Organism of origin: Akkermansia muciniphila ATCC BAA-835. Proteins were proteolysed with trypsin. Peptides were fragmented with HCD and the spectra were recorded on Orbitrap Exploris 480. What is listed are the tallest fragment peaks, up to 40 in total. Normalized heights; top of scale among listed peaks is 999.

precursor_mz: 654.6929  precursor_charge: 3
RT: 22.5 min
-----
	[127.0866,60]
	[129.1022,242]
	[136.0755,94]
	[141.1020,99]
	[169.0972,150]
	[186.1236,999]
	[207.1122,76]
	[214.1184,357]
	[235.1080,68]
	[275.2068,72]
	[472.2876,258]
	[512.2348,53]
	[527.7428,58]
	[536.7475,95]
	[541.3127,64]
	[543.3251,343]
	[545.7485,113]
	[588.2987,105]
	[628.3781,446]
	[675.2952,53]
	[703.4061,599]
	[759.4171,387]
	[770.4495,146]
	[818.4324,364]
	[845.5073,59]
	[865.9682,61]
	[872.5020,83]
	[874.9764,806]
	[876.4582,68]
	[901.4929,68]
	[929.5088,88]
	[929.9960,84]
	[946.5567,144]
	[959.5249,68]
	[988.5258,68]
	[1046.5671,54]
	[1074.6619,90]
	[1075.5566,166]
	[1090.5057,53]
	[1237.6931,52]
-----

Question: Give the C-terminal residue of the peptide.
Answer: K, that is, lysine.

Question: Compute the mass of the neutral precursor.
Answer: That works out to 1961.057 Da: (m/z − 1.00728) × 3.

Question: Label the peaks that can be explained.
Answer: 275.2068 [y2 +KK], 845.5073 [y7], 946.5567 [y8 +T], 703.4061 [y12++], 818.4324 [y14++ +DD], 874.9764 [y15++ +I], 214.1184 [b2 +NV], 129.1022 [y1-H2O], 865.9682 [y15-H2O++], 186.1236 [a2], 141.1020 [int PA-CO], 169.0972 [int PA], 136.0755 [immonium Y]

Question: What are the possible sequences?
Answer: NVIDDPAYKTTVEQLKK
Est. probability: 99%
Probable second peptide in the scan: YASSMNIPVTAR/2 at m/z 655.33, with 235.1080 [b2], 543.3251 [y5], 770.4495 [y7], 901.4929 [y8], 988.5258 [y9], 1075.5566 [y10]